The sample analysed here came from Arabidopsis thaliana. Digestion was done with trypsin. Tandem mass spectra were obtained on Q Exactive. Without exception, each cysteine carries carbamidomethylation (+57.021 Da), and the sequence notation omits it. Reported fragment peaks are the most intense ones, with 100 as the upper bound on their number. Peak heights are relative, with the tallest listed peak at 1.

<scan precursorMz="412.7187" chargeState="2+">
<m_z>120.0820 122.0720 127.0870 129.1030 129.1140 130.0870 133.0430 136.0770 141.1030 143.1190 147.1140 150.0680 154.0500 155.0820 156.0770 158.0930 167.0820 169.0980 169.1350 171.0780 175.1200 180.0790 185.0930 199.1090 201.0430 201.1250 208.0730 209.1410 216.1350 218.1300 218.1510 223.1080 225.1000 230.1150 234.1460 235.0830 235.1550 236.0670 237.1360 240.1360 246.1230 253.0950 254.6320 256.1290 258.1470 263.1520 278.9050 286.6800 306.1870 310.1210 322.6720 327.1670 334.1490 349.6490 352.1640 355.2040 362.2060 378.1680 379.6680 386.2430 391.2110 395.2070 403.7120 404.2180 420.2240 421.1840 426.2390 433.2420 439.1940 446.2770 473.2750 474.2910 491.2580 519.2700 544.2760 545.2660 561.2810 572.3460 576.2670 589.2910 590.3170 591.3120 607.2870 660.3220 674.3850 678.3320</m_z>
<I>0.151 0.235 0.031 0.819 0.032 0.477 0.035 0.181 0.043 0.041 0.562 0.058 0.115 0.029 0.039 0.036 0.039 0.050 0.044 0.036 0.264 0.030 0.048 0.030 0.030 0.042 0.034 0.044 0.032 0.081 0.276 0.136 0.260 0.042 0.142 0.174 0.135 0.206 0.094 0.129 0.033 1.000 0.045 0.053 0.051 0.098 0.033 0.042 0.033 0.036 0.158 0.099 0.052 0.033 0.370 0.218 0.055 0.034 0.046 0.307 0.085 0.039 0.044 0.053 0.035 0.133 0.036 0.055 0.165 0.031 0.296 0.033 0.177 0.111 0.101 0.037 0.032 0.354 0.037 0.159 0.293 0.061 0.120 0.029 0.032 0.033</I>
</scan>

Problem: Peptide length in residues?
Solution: 8 amino acid residues.

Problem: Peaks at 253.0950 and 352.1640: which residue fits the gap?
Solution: A residue mass of 99.0684, that of valine (V), matches the observed gap of 99.0690.

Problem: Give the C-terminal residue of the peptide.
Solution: K = lysine.

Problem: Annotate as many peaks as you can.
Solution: 129.10 [y1-18], 130.09 [y1-17], 141.10 [int PA-28], 147.11 [y1], 167.08 [int SP-18], 169.10 [int PA], 185.09 [int SP], 201.13 [y2-17], 209.14 [int HV-28], 218.15 [y2], 225.10 [a2], 235.08 [b2-18], 237.14 [int HV], 240.14 [int PAA], 253.10 [b2], 256.13 [int SPA], 286.68 [y6^2], 327.17 [int SPAA], 334.15 [b3-18], 352.16 [b3], 355.20 [y7^2], 386.24 [y4], 403.71 [parent-18^2], 421.18 [b4-18], 439.19 [b4], 473.28 [y5], 572.35 [y6], 607.29 [b6], 660.32 [b7-18], 678.33 [b7]

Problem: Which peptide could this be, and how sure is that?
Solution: DHVSPAAK [99%]

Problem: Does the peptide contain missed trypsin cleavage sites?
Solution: Missed sites: 0.

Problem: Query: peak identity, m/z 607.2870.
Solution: That's b6 at m/z 607.2870, in other words the first 6 residues (DHVSPA), charge 1+.

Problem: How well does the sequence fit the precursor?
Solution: +4.9 ppm, based on a calculated m/z of 412.7167.